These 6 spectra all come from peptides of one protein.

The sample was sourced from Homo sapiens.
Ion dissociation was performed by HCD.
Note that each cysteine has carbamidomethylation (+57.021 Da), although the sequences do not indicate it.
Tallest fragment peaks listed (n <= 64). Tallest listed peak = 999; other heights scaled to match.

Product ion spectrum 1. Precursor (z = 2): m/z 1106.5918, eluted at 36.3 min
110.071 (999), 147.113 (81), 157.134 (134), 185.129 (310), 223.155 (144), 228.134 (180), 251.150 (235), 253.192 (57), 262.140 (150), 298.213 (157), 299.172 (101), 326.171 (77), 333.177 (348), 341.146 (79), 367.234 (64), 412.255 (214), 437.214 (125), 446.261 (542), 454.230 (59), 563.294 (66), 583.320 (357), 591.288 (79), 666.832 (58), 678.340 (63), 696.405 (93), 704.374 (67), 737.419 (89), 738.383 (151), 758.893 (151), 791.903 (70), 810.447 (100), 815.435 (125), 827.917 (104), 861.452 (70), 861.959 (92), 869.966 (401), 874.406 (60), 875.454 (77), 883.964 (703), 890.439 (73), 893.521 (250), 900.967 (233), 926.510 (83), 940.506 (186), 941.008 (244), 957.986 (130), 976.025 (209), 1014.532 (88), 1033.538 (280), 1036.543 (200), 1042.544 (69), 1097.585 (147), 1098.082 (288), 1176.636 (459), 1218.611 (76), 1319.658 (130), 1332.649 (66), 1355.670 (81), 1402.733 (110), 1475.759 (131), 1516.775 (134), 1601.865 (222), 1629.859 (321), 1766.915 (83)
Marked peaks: y(1) +K 147.11, y(2) +D 262.14, y(3) +A 333.18, y(4) +I 446.26, y(5) +H 583.32, y(6) +L 696.41, y(7) +N 810.45, y(9) +PE 1036.54, y(12) +PGE 1319.66, y(13) +R 1475.76, y(13) 2+ 738.38, y(16) 2+ +PID 900.97, y(17) 2+ +N 957.99, y(18) 2+ +I 1014.53, b(2) +LA 185.13, b(3) +I 298.21, b(4) +N 412.26, b(7) +PID 737.42, b(8) +R 893.52, b(11) +PGE 1176.64, b(13) +PE 1402.73, b(14) +N 1516.78, b(14) 2+ 758.89, b(15) +L 1629.86, b(15) 2+ 815.44, b(16) +H 1766.92, b(16) 2+ 883.96, b(17) 2+ +I 940.51, b(18) 2+ +A 976.03, b(19) 2+ +D 1033.54, b(16)-NH3 2+ 875.45, a(2) 157.13, a(15) 1601.87, precursor-H2O 2+ 1097.59, precursor-NH3 2+ 1098.08, internal-LH-CO 223.16, internal-IN 228.13, internal-LH 251.15, internal-AIN 299.17, internal-PID 326.17, internal-PEN 341.15, internal-HIAD 437.21, internal-PENL 454.23, internal-PENLH 591.29, internal-PENLHI 704.37, immonium H 110.07, b(17) 2+ iso1 941.01
Peptide call: LAINPIDRPGEPENLHIADK
ID confidence: high, 99%
Runners-up: n/a

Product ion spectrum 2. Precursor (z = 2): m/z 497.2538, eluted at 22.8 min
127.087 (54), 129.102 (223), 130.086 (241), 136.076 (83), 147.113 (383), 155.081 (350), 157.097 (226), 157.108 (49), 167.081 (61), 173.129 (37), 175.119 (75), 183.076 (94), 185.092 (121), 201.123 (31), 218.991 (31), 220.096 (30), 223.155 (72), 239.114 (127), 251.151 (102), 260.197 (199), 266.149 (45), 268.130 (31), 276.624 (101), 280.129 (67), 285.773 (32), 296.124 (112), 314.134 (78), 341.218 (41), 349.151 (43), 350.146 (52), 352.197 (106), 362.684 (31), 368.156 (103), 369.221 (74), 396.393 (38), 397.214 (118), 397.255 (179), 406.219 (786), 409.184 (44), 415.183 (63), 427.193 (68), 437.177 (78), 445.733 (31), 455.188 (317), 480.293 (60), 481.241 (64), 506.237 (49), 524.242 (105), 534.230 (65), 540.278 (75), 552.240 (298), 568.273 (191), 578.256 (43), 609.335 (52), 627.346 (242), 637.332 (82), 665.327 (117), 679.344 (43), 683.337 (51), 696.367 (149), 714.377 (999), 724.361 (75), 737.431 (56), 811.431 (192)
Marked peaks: y(1) +K 147.11, y(2) +I 260.20, y(3) +H 397.26, y(5) +ET 627.35, y(6) +S 714.38, y(7) +P 811.43, y(7) 2+ 406.22, b(2) +[Gln->pyro-Glu]-QA 183.08, b(3) +P 280.13, y(1)-H2O 129.10, y(1)-NH3 130.09, y(4)-H2O 480.29, y(5)-H2O 609.34, y(6)-H2O 696.37, y(7)-H2O 2+ 397.21, b(4)-H2O 349.15, a(2) 155.08, internal-PS-CO 157.10, internal-PS-H2O 167.08, internal-PS 185.09, internal-HI-CO 223.16, internal-TH 239.11, internal-HI 251.15, internal-PSE-H2O 296.12, internal-PSE 314.13, internal-ETH-H2O 350.15, internal-THI 352.20, internal-ETH 368.16, internal-PSET 415.18, internal-SETH 455.19, internal-ETHI 481.24, internal-PSETH 552.24, internal-PSETHI 665.33
Peptide call: [Gln->pyro-Glu]-QAPSETHIK
ID confidence: high, 99%
Runners-up: n/a

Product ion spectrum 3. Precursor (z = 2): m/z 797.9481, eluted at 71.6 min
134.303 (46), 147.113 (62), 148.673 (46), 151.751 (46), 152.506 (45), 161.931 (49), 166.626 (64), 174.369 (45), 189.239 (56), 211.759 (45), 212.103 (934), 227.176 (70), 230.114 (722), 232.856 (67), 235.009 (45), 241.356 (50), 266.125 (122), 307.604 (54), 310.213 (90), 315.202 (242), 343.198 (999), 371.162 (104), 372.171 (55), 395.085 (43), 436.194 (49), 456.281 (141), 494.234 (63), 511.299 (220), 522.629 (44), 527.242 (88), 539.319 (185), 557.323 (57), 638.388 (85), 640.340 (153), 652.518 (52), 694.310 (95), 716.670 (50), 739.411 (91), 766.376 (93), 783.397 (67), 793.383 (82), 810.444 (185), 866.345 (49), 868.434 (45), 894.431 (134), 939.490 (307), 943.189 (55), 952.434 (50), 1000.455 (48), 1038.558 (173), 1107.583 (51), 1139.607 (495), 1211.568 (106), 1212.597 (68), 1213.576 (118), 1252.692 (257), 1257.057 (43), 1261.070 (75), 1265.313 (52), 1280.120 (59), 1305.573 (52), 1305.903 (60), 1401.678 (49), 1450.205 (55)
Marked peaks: y(1) +K 147.11, y(4) +HQV 511.30, y(5) +E 640.34, y(6) +V 739.41, y(7) +A 810.44, y(8) +E 939.49, y(9) +V 1038.56, y(10) +T 1139.61, y(11) +L 1252.69, b(2) +[Carbamyl]-SV 230.11, b(3) +I 343.20, b(4) +L 456.28, b(2)-H2O 212.10, b(5)-H2O 539.32, b(6)-H2O 638.39, a(3) 315.20, internal-IL 227.18, internal-HQ 266.13, internal-VEHQ 494.23
Peptide call: [Carbamyl]-SVILTVEAVEHQVK
ID confidence: high, 99%
Runners-up: n/a

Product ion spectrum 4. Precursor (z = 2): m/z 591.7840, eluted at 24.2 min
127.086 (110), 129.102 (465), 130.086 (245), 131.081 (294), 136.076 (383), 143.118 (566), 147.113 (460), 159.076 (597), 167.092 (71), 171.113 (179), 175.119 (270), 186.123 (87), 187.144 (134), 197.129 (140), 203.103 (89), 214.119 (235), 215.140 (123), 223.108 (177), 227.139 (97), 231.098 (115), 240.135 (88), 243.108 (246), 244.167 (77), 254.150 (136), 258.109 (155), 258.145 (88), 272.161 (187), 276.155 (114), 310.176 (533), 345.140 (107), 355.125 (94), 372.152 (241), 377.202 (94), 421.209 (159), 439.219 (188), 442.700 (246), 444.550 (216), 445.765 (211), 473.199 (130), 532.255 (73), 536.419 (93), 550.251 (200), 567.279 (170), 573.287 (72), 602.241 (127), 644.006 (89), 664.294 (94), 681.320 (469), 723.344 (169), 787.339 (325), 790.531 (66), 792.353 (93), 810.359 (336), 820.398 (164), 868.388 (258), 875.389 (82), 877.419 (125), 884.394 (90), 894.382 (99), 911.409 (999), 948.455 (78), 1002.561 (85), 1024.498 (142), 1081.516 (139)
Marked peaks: y(1) +K 147.11, y(2) +Y 310.18, y(3) +E 439.22, y(4) +Q 567.28, y(5) +N 681.32, y(6) +E 810.36, y(7) +T 911.41, y(8) +L 1024.50, y(9) +G 1081.52, b(2) +TG 159.08, b(3) +L 272.16, y(1)-H2O 129.10, y(1)-NH3 130.09, y(3)-H2O 421.21, y(4)-NH3 550.25, y(5)-NH3 664.29, y(6)-H2O 792.35, y(7)-NH3 894.38, y(9)-H2O 2+ 532.26, b(3)-H2O 254.15, a(2) 131.08, a(3) 244.17, internal-GL-CO 143.12, internal-GL 171.11, internal-LT-CO 187.14, internal-LT-H2O 197.13, internal-TE-CO 203.10, internal-LT 215.14, internal-TE 231.10, internal-NQ 243.11, internal-QE 258.11, internal-TEN 345.14, internal-ENQ 372.15, internal-TENQ 473.20, immonium Y 136.08
Peptide call: TGLTENQEYK
ID confidence: high, 99%
Runners-up: n/a

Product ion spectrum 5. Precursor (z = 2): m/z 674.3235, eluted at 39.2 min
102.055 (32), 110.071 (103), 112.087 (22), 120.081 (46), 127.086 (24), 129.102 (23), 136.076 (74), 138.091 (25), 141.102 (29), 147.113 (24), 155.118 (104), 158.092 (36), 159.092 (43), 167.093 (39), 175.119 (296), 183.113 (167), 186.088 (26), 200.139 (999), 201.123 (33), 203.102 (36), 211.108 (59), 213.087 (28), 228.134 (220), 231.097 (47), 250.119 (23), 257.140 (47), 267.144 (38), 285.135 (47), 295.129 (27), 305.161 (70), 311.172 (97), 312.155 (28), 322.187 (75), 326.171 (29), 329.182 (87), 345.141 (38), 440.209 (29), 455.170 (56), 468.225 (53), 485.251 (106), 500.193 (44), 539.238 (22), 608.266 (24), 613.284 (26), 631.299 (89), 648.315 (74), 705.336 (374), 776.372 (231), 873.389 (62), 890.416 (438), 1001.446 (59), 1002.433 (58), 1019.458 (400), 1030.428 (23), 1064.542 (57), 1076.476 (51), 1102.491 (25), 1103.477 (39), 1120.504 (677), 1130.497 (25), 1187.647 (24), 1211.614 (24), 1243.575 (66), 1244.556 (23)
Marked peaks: y(1) +R 175.12, y(2) +F 322.19, y(3) +Y 485.25, y(4) +Y 648.32, y(5) +G 705.34, y(6) +A 776.37, y(7) +N 890.42, y(8) +E 1019.46, y(9) +T 1120.50, b(2) +NL 228.13, b(3) +T 329.18, y(1)-NH3 158.09, y(2)-NH3 305.16, y(3)-NH3 468.23, y(7)-NH3 873.39, y(8)-H2O 1001.45, y(8)-NH3 1002.43, y(9)-H2O 1102.49, y(9)-NH3 1103.48, b(2)-NH3 211.11, b(3)-H2O 311.17, b(3)-NH3 312.16, b(4)-H2O 440.21, a(2) 200.14, internal-NA 186.09, internal-TE-CO 203.10, internal-TE-H2O 213.09, internal-TE 231.10, internal-TEN 345.14, immonium E 102.06, immonium R-NH3 112.09, immonium F 120.08, immonium Y 136.08
Peptide call: NLTENAGYYFR
ID confidence: high, 99%
Runners-up: n/a

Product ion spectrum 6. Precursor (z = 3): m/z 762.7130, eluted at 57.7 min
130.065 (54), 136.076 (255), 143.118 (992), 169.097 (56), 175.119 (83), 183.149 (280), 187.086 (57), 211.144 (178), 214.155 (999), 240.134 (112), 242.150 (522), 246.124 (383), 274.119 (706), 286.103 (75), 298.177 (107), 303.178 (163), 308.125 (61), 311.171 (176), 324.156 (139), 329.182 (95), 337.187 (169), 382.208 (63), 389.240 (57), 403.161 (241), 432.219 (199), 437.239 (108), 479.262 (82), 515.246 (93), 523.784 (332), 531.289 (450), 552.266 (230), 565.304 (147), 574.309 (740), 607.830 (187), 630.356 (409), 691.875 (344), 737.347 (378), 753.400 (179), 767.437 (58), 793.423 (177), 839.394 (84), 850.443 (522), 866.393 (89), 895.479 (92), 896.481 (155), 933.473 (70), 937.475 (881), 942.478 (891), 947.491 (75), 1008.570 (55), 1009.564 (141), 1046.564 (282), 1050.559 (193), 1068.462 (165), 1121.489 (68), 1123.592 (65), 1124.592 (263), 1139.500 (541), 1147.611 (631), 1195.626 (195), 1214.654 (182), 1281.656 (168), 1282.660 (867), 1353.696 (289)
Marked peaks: y(1) +R 175.12, y(2) +Q 303.18, y(3) +E 432.22, y(4) +V 531.29, y(5) +V 630.36, y(6) +Y 793.42, y(7) +G 850.44, y(8) +S 937.48, y(9) +L 1050.56, y(10) +P 1147.61, y(10) 2+ 574.31, y(18) 2+ 942.48, b(2) +SW 274.12, b(3) +E 403.16, b(7) 839.39, b(10) +DGG 1068.46, b(11) +A 1139.50, y(10)-H2O 2+ 565.30, y(18)-H2O 2+ 933.47, b(11)-H2O 1121.49, a(2) 246.12, internal-AP 169.10, internal-PL-CO 183.15, internal-PL 211.14, internal-PLS 298.18, internal-SGY 308.13, internal-EPP 324.16, internal-PPEL 437.24, internal-PPELD 552.27, immonium Y 136.08
Peptide call: SWEPPELDGGAPLSGYVVEQR
ID confidence: high, 99%
Runners-up: n/a

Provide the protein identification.
Titin (TTN, Q8WZ42).